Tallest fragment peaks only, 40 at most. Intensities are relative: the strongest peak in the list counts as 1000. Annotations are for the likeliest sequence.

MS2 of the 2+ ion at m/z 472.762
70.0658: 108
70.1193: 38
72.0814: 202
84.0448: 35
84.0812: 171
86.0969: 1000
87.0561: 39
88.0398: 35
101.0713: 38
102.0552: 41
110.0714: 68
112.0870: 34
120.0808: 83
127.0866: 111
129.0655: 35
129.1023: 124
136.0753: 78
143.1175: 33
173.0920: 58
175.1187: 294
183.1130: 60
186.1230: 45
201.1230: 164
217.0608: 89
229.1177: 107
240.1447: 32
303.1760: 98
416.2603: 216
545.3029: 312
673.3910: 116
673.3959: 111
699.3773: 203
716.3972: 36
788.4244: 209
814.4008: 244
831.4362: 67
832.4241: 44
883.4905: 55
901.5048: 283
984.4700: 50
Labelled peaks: E-H2O immonium = 84.0448; L/I immonium = 86.0969; D immonium = 88.0398; Q immonium = 101.0713; E immonium = 102.0552; R-NH3 immonium = 112.0870; y1 = 175.1187; a2 = 201.1230; b2 = 229.1177; y2 = 303.1760; y3 = 416.2603; y4 = 545.3029; y5-NH3 = 699.3773; y5 = 716.3972; y6-NH3 = 814.4008; y6 = 831.4362
Possible peptides: {"LDK[+43.0058]EIQR": "very likely, 90%"}
PTMs: carbamylation on K3 | Molecular formula: C39H69N13O14 | Calculated monoisotopic mass: 943.5087 Da | Cleavages seen: 6 of 6 | From protein: Valine--tRNA ligase (valS, Q9HXH0) | Organism: Pseudomonas aeruginosa | Precursor neutral mass: 943.509 Da | Order not shown by the fragments: none

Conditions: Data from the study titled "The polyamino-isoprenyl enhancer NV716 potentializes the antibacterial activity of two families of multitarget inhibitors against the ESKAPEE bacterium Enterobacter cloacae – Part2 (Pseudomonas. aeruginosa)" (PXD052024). In terms of species, the sample is from Pseudomonas aeruginosa BWHPSA046. Sample conditions: strain: PAO1; material: total cell lysate; extract: streptavidin enrichment of desthiobiotin-clicked proteins. The protein sample was treated with trypsin for digestion. The instrument was Q Exactive Plus. Processing: isotope clusters collapsed and converted to charge 1; other peaks left as measured.